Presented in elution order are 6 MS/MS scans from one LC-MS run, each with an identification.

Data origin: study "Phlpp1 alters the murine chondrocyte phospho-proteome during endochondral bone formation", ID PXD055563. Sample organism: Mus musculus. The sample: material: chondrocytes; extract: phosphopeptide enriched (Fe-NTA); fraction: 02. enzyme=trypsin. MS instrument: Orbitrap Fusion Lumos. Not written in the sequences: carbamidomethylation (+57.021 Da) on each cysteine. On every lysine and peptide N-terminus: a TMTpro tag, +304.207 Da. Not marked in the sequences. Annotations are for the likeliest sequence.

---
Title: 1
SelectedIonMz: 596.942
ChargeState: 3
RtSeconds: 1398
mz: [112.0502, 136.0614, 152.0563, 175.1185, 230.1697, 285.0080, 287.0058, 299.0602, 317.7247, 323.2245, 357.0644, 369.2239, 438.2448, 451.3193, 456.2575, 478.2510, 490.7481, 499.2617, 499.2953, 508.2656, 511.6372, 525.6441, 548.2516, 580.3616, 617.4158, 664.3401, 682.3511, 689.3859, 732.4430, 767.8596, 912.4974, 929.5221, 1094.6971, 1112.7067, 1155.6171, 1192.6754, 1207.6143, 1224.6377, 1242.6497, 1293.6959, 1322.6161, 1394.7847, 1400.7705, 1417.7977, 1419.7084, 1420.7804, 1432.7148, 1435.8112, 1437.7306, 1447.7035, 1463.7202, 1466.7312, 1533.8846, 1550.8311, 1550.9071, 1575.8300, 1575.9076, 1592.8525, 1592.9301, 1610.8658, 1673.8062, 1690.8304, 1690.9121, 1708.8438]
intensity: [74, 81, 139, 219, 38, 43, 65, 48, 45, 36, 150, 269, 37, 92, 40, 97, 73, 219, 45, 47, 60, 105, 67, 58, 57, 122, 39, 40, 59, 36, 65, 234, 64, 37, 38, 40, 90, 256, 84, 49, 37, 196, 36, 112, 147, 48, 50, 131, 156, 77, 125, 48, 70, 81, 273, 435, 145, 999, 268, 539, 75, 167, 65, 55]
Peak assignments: y(1) = 175.1185, y(3) = 369.2239, y(4)-H3PO4 = 438.2448, b(2) = 617.4158, y(6)-H3PO4 = 664.3401, b(3) = 732.4430, b(5)-H3PO4 = 929.5221, b(7)-H3PO4 = 1155.6171, b(8)-H3PO4 = 1322.6161
Peptide candidates:
1. RRDQS[Phospho]PES[Phospho]PPR (probable)
Cleavages seen: 4 of 10
Order not fixed by the main ion series: R1-R2, Q4-S8

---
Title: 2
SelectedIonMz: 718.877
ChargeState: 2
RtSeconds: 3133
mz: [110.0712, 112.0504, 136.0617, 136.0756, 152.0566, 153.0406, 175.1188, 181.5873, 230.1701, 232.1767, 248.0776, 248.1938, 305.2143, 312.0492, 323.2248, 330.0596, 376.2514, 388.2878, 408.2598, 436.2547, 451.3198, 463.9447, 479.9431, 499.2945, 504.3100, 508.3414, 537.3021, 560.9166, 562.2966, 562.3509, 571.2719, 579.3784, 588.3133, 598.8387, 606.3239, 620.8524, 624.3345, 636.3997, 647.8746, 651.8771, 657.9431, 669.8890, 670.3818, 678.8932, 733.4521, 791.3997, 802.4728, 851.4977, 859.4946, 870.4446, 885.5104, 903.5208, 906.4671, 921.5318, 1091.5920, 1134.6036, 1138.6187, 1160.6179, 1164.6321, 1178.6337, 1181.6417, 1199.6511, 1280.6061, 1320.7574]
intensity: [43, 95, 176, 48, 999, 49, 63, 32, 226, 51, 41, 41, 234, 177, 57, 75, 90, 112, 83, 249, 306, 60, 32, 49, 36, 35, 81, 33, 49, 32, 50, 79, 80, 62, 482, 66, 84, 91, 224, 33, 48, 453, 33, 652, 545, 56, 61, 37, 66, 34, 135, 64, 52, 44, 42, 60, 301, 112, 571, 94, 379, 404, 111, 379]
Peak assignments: whole tag = 305.2143, a(1) = 408.2598, b(1) = 436.2547, y(1) = 451.3198, b(2) = 537.3021, y(2)-NH3 = 562.3509, y(2) = 579.3784, b(3)-H3PO4 = 606.3239, y(3) = 636.3997, prec-H3PO4(2+) = 669.8890, y(4) = 733.4521, y(5)-H3PO4 = 802.4728, y(6)-H3PO4 = 903.5208
Peptide candidates:
1. MTS[Phospho]PGQK (secure)
Cleavages seen: 6 of 6
Order not fixed by the main ion series: none

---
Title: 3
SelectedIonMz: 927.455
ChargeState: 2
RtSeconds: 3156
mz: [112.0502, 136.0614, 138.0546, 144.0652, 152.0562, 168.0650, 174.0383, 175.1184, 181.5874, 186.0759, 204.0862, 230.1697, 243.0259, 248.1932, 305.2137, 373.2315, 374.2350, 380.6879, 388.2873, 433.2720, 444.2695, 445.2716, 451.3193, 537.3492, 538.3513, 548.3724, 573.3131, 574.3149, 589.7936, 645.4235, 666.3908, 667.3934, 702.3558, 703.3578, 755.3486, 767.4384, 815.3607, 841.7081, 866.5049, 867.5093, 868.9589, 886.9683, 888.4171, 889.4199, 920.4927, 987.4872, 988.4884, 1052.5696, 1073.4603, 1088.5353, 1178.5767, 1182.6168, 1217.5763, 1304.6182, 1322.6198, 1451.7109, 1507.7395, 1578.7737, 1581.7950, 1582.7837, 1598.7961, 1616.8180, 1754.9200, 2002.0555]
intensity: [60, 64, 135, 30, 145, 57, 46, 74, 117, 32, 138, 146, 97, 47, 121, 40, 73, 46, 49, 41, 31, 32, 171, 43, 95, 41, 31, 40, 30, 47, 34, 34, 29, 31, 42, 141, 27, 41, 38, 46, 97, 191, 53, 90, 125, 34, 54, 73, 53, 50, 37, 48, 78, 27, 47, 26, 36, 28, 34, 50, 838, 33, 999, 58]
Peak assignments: whole tag = 305.2137, b(2)-H3PO4 = 445.2716, y(1) = 451.3193, y(2) = 538.3513, b(3)-H3PO4 = 574.3149, y(3) = 667.3934, b(4)-H3PO4 = 703.3578, y(5) = 867.5093, b(6)-H3PO4 = 889.4199, b(7)-H3PO4 = 988.4884, y(8) = 1182.6168
Peptide candidates:
1. S[Phospho]AEEGEVTESK (probable)
Cleavages seen: 5 of 10
Order not fixed by the main ion series: S1-E3, E4-E6, V7-T8

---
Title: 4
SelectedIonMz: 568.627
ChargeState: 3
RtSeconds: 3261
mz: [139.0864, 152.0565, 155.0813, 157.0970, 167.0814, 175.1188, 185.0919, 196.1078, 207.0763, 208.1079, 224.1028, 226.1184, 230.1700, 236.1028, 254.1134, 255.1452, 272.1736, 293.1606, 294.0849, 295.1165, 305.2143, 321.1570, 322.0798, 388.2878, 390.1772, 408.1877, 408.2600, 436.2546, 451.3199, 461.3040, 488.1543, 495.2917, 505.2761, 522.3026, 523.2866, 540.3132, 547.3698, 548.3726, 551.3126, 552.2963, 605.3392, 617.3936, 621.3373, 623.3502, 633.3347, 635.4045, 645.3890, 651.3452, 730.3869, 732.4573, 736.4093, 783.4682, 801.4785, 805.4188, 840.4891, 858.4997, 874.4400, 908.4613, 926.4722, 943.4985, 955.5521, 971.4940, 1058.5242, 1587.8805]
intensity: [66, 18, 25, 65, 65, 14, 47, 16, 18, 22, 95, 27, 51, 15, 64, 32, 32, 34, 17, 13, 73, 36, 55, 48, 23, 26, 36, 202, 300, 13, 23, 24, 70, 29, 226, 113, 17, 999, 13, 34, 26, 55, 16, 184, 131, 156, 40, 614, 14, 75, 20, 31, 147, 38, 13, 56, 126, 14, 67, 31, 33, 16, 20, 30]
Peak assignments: internal PG = 155.0813, internal PS-CO = 157.0970, internal PS-H2O = 167.0814, internal PS = 185.0919, internal QP = 226.1184, whole tag = 305.2143, internal PGS[Phospho] = 322.0798, a(1) = 408.2600, b(1) = 436.2546, y(1) = 451.3199, a(2) = 495.2917, b(2)-H2O = 505.2761, b(2) = 523.2866, y(2) = 548.3726, y(3)-H2O = 617.3936, a(3) = 623.3502, b(3)-H2O = 633.3347, y(3) = 635.4045, b(3) = 651.3452, b(4)-H2O = 730.3869, y(4) = 732.4573, y(5)-H3PO4 = 801.4785, b(5) = 805.4188, y(6)-H3PO4 = 858.4997, b(6)-H3PO4 = 874.4400, y(7)-H3PO4 = 955.5521, b(7)-H3PO4 = 971.4940, b(8)-H3PO4 = 1058.5242
Peptide candidates:
1. MSQPGS[Phospho]PSPK (secure)
Cleavages seen: 8 of 9
Order not fixed by the main ion series: P4-G5

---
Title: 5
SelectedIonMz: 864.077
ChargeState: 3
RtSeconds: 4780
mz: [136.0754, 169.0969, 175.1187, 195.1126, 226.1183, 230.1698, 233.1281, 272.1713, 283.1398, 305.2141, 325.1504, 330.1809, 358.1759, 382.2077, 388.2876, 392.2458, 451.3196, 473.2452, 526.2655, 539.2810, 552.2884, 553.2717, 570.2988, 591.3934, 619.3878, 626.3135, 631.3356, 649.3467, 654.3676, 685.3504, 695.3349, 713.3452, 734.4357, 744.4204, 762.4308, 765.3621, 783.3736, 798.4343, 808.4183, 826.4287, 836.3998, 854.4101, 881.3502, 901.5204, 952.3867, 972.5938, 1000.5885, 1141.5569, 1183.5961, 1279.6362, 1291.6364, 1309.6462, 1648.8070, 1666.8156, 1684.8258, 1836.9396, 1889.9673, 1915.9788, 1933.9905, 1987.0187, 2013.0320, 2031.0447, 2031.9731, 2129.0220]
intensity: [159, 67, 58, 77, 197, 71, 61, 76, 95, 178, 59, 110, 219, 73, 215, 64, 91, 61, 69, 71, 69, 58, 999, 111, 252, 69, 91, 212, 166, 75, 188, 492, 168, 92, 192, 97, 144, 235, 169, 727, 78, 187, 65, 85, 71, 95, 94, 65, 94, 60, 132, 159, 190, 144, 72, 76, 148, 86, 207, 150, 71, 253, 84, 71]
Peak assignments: imm. Y = 136.0754, internal PA = 169.0969, y(1) = 175.1187, internal PP = 195.1126, whole tag = 305.2141, internal PPY = 358.1759, b(1) = 392.2458, y(5) = 473.2452, internal PPYPA = 526.2655, b(2) = 539.2810, y(6)-H2O = 552.2884, y(6)-NH3 = 553.2717, y(6) = 570.2988, b(3) = 626.3135, b(4)-CH4SO = 649.3467, a(4) = 685.3504, b(4)-H2O = 695.3349, b(4) = 713.3452, b(5)-CH4SO = 762.4308, y(9)-H3PO4 = 783.3736, a(5) = 798.4343, b(5)-H2O = 808.4183, b(5) = 826.4287, y(10)-H3PO4 = 854.4101, y(9) = 881.3502, y(10) = 952.3867, y(13)-H3PO4 = 1141.5569, b(8) = 1183.5961, y(15)-H3PO4 = 1309.6462, y(18)-H3PO4 = 1666.8156
Peptide candidates:
1. SM[Oxidation]SSIPPYPASSLAGSS[Phospho]PPGSGR (probable)
2. SM[Oxidation]SSIPPYPASSLAGS[Phospho]SPPGSGR (outside chance)
Cleavages seen: 11 of 22
Order not fixed by the main ion series: P6-Y8, P9-L13, G15-S17, P19-G22

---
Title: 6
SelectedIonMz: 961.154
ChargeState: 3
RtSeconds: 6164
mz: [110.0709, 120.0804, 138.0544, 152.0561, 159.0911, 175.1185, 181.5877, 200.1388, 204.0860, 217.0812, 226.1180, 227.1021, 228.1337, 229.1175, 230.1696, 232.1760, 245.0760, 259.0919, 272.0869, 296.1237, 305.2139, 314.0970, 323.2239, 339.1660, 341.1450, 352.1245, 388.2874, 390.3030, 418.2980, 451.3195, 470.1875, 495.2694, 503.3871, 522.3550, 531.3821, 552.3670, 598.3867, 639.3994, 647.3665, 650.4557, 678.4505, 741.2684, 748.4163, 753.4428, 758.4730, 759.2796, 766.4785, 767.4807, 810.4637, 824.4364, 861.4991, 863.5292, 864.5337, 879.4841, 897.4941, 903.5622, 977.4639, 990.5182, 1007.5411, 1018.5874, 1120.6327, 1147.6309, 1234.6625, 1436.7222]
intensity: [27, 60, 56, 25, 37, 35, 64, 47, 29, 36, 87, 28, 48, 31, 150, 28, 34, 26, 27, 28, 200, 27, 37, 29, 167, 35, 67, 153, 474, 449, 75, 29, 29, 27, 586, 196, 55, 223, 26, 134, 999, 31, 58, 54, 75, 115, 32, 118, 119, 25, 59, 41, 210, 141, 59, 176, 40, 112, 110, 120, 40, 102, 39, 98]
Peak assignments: imm. F = 120.0804, internal LN-CO = 200.1388, internal ES = 217.0812, internal PQ = 226.1180, internal LN = 228.1337, internal DL = 229.1175, internal DE = 245.0760, whole tag = 305.2139, internal PQD = 341.1450, a(1) = 390.3030, b(1) = 418.2980, y(1) = 451.3195, internal PQDE = 470.1875, a(2) = 503.3871, b(2) = 531.3821, y(2) = 552.3670, y(3) = 639.3994, a(3) = 650.4557, b(3) = 678.4505, y(4) = 753.4428, y(5) = 810.4637, y(6)-H3PO4 = 879.4841, b(5) = 903.5622, y(6) = 977.4639, y(7)-H3PO4 = 1007.5411, b(6) = 1018.5874, y(8)-H3PO4 = 1120.6327, b(7) = 1147.6309, b(8) = 1234.6625, b(10) = 1436.7222
Peptide candidates:
1. IIFPQDESSDLNLQS[Phospho]GNSTK (secure)
Cleavages seen: 14 of 19
Order not fixed by the main ion series: P4-Q5, S9-D10, L11-Q14